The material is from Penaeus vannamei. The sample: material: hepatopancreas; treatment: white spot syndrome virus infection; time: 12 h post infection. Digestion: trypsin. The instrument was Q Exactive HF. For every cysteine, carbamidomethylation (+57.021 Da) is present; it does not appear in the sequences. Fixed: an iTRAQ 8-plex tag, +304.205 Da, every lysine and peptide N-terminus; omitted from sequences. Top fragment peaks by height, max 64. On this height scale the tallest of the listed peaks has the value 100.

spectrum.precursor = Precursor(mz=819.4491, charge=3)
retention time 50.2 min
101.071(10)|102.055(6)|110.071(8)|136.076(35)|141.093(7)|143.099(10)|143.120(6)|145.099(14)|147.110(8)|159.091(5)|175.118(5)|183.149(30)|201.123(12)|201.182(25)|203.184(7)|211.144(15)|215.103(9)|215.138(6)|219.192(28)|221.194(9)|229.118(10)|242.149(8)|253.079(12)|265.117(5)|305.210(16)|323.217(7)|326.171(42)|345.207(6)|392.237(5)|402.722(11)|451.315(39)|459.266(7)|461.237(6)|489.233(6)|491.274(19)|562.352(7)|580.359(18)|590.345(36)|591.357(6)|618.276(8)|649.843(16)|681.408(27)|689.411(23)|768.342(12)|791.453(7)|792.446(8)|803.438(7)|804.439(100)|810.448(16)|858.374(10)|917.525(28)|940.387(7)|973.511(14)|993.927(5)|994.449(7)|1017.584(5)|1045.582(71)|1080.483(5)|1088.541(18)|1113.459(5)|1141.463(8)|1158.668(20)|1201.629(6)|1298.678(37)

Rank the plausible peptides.
GEVVDIQIPLDYETEK - 0.99

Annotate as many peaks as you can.
451.32 → y1
580.36 → y2
681.41 → y3
810.45 → y4
973.51 → y5
1088.54 → y6
1201.63 → y7
1298.68 → y8
649.84 → y8^2
491.27 → b2
590.35 → b3
689.41 → b4
804.44 → b5
917.53 → b6
1045.58 → b7
1158.67 → b8
792.45 → y4-H2O
562.35 → a3
1017.58 → a7
183.15 → internal IP-CO
201.12 → internal EV-CO
211.14 → internal IP
215.10 → internal VD
229.12 → internal EV
242.15 → internal IQ
326.17 → internal PLD
489.23 → internal PLDY
618.28 → internal PLDYE
101.07 → imm(Q)
102.06 → imm(E)
136.08 → imm(Y)
305.21 → whole tag

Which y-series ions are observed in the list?
y1, y2, y3, y4, y5, y6, y7 and y8.

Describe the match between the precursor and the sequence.
-2.1 ppm, based on a calculated m/z of 819.4509.

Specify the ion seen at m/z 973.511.
Ion: y5. m/z: 973.511. Corresponds to the last 5 residues (YETEK), charge 1+.

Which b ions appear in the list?
b2, b3, b4, b5, b6, b7 and b8.